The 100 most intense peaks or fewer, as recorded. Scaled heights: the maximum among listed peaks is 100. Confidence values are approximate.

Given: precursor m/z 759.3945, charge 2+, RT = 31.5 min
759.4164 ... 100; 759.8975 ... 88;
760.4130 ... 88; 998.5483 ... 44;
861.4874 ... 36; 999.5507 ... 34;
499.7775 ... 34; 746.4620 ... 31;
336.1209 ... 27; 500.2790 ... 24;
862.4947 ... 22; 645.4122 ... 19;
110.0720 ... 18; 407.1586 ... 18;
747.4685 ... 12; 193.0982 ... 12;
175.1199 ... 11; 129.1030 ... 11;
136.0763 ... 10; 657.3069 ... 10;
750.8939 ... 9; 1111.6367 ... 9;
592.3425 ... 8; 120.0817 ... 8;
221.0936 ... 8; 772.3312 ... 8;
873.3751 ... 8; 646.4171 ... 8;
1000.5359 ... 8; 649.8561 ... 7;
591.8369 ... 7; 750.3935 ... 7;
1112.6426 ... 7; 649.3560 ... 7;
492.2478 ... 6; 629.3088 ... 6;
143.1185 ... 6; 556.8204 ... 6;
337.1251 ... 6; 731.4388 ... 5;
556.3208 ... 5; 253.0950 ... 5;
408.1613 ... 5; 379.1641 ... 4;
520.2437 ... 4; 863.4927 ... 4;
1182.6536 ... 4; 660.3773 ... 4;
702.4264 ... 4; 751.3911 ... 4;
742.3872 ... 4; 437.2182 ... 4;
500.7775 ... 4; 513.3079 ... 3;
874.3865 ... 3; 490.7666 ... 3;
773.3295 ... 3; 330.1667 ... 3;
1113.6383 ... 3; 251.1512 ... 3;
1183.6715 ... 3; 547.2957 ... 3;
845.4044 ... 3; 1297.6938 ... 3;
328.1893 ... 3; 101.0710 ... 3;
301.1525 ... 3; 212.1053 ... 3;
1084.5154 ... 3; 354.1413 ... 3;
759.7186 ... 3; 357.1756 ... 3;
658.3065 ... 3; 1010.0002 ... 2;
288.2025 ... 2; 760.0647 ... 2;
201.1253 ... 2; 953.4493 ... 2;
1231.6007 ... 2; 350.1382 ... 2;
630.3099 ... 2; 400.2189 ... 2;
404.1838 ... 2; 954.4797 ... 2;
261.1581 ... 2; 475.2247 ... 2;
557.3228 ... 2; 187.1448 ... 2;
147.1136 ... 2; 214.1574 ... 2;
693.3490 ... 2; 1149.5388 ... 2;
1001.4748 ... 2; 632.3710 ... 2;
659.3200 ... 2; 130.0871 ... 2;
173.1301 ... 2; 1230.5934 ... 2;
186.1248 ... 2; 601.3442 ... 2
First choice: GYDALHN(deam)TPLFIR (very strong)
PTMs: deamidation on N7
Theoretical neutral mass: 1516.7674 Da
Error: +4.6 ppm
Bond coverage: 9 of 12
Measured neutral mass: 1516.774 Da
Order not fixed by the main ion series: G1-Y2, P9-F11
Labelled peaks:
175.1199	y1
288.2025	y2
645.4122	y5
746.4620	y6
861.4874	y7
998.5483	y8
499.7775	y8++
1111.6367	y9
556.3208	y9++
591.8369	y10++
1297.6938	y11
649.3560	y11++
221.0936	b2
336.1209	b3
407.1586	b4
520.2437	b5
657.3069	b6
772.3312	b7
873.3751	b8
1230.5934	b11
490.7666	y8-H2O++
193.0982	a2
379.1641	a4
492.2478	a5
629.3088	a6
750.3935	precursor-H2O++
251.1512	internal-LH
253.0950	internal-HN(deam)
350.1382	internal-YDA
354.1413	internal-HN(deam)T
437.2182	internal-DALH
110.0720	imm(H)
120.0817	imm(F)
136.0763	imm(Y)
337.1251	b3 isotope
408.1613	b4 isotope
500.2790	y8++ isotope
500.7775	y8++ 2nd isotope
556.8204	y9++ isotope
557.3228	y9++ 2nd isotope
592.3425	y10++ isotope
630.3099	a6 isotope
646.4171	y5 isotope
649.8561	y11++ isotope
658.3065	b6 isotope
747.4685	y6 isotope
750.8939	precursor-H2O++ isotope
751.3911	precursor-H2O++ 2nd isotope
773.3295	b7 isotope
862.4947	y7 isotope
863.4927	y7 2nd isotope
999.5507	y8 isotope
1112.6426	y9 isotope
1113.6383	y9 2nd isotope
1231.6007	b11 isotope

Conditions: The sample: material: cells; genotype: wild type; treatment: electron donor: methanol; dose: 20 mM; medium: sulfate basal medium with cobalt and vitamin B12; time: mid-exponential phase. The protease here was trypsin. Instrument: Orbitrap Exploris 480; fragmentation: HCD.